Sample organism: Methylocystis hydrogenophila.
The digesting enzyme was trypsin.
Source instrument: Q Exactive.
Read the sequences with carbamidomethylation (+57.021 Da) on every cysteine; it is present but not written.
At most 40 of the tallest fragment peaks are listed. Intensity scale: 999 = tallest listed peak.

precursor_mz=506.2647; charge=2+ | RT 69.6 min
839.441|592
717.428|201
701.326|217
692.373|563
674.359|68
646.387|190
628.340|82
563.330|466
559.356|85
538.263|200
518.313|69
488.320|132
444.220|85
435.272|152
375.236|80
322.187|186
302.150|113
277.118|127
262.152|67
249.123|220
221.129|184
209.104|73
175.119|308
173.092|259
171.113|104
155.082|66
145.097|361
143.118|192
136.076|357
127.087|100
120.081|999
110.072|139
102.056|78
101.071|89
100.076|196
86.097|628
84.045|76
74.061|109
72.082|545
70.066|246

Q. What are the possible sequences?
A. ATFEQIFR, very high

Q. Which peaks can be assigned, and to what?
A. 120.081 imm(F), 86.097 imm(L/I), 839.441 y6, 692.373 y5, 563.330 y4, 145.097 a2, 175.119 y1, 173.092 b2, 249.123 internal-TF, 322.187 y2, 221.129 internal-TF-28, 435.272 y3, 277.118 internal-FE, 302.150 b3-18, 74.061 imm(T), 101.071 imm(Q), 102.056 imm(E), 84.045 imm(E-18), 674.359 y5-18, 155.082 b2-18

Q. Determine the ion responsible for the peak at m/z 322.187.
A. That's y2 at m/z 322.187, in other words the last 2 residues (FR), charge 1+.